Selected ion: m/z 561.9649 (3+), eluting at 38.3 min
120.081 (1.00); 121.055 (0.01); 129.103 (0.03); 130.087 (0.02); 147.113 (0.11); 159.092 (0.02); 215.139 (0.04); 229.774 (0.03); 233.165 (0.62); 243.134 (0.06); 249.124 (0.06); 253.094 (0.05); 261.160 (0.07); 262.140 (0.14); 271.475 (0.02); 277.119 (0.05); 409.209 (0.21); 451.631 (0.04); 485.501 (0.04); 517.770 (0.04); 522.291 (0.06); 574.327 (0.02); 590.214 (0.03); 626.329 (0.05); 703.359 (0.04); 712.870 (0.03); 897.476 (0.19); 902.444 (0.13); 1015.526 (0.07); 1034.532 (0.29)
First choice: FLEFIHDFLIFDK
Certainty: 0.99
Alternative assignments: none
Elemental formula: C85H118N16O20
Monoisotopic mass: 1682.8708 Da
Cleavages seen: 8 of 12
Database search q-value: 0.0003
Neutral mass: 1682.873 Da
Ions assigned: 120.081 imm(F), 233.165 a2, 1034.532 y8, 409.209 y3, 897.476 y7, 262.140 y2, 902.444 b7, 147.113 y1, 261.160 b2, 249.124 int. EF-CO, 243.134 int. LE, 522.291 y4, 253.094 int. HD, 277.119 int. EF, 215.139 int. LE-CO, 517.770 y8²⁺, 703.359 y11-H2O²⁺, 129.103 y1-H2O, 130.087 y1-NH3

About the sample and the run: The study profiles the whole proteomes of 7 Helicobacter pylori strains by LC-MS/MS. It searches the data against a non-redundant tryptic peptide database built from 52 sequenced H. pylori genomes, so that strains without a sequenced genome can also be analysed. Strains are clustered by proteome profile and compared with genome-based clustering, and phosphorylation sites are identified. Digestion of the proteins employed trypsin.